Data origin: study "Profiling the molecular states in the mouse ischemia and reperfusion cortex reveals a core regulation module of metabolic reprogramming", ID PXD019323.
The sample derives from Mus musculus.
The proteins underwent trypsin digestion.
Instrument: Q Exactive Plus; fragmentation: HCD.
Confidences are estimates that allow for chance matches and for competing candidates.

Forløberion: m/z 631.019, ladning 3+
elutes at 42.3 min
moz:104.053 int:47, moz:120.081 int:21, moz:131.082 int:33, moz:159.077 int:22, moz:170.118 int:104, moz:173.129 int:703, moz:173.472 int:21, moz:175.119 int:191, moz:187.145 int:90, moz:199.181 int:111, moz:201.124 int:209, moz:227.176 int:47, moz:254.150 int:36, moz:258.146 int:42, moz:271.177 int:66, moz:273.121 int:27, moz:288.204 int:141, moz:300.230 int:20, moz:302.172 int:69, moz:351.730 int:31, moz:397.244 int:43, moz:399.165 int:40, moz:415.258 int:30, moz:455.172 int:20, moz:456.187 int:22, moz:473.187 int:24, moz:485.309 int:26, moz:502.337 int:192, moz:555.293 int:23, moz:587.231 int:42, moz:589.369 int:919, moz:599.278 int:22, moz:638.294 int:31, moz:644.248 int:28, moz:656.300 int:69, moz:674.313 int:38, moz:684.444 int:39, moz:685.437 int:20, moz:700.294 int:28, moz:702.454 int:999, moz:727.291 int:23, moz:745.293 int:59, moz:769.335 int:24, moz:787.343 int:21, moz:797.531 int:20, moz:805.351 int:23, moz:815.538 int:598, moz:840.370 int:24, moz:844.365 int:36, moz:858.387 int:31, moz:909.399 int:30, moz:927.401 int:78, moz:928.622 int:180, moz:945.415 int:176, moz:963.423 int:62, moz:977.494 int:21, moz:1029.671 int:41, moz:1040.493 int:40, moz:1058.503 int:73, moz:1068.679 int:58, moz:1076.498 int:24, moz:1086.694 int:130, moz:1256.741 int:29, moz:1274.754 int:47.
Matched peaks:
175.119	y1
288.204	y2
502.337	y3
589.369	y4
702.454	y5
351.730	y5^2+
815.538	y6
928.622	y7
1029.671	y8
1086.694	y9
1274.754	y11
201.124	b2
258.146	b3
674.313	b9
805.351	b10
963.423	b12
1076.498	b13
271.177	y2-NH3
485.309	y3-NH3
684.444	y5-H2O
797.531	y6-H2O
1068.679	y9-H2O
1256.741	y11-H2O
599.278	b8-H2O
656.300	b9-H2O
787.343	b10-H2O
844.365	b11-H2O
945.415	b12-H2O
1058.503	b13-H2O
173.129	a2
131.082	internal GT-CO
159.077	internal GT
199.181	internal LL-CO
227.176	internal LL
273.121	internal GGGT
302.172	internal SK[+86.0368]
397.244	internal ISK[+86.0368]-H2O
415.258	internal ISK[+86.0368]
104.053	imm. M
Call: SLGGGTGSGMGTLLISK[+86.0368]IR (prob. 90%)
Calculated mass: 1890.0244 Da
Matched intensity: 86%
Cleavages seen: 13 of 18
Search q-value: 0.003
Observed mass: 1890.035 Da
Peptide ends: one end was not made by the enzyme
Order taken from the database: S1-L2, G4-S8